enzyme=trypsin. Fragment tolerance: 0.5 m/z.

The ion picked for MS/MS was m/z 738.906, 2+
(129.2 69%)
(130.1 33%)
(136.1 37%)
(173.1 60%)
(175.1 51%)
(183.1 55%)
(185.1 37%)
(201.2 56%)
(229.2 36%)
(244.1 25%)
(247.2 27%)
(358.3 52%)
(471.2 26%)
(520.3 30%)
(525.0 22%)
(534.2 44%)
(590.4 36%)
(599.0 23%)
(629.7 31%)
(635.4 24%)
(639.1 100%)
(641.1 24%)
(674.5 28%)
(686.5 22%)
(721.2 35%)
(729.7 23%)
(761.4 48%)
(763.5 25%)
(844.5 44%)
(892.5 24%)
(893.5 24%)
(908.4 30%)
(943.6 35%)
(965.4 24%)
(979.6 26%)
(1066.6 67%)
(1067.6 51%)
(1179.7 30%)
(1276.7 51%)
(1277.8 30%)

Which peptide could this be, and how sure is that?
SLPLSSEKDFVVR, 0.99

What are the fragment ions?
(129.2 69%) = unassigned
(130.1 33%) = unassigned
(136.1 37%) = unassigned
(173.1 60%) = a2
(175.1 51%) = y1
(183.1 55%) = b2-H2O
(185.1 37%) = unassigned
(201.2 56%) = b2
(229.2 36%) = unassigned
(244.1 25%) = unassigned
(247.2 27%) = unassigned
(358.3 52%) = unassigned
(471.2 26%) = unassigned
(520.3 30%) = y4
(525.0 22%) = y9-H2O^2+
(534.2 44%) = y9^2+
(590.4 36%) = y10^2+
(599.0 23%) = unassigned
(629.7 31%) = unassigned
(635.4 24%) = y5
(639.1 100%) = y11^2+
(641.1 24%) = unassigned
(674.5 28%) = unassigned
(686.5 22%) = y12-H2O^2+ or a7
(721.2 35%) = unassigned
(729.7 23%) = p-H2O^2+
(761.4 48%) = unassigned
(763.5 25%) = y6
(844.5 44%) = unassigned
(892.5 24%) = y7
(893.5 24%) = unassigned
(908.4 30%) = unassigned
(943.6 35%) = unassigned
(965.4 24%) = unassigned
(979.6 26%) = y8
(1066.6 67%) = y9
(1067.6 51%) = y9 M+1
(1179.7 30%) = y10
(1276.7 51%) = y11
(1277.8 30%) = y11 M+1

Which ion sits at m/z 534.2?
Identity of m/z 534.2: y9^2+ - the last 9 residues (SSEKDFVVR), charge 2+.

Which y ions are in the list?
y1, y4, y5, y6, y7, y8, y9, y10 and y11.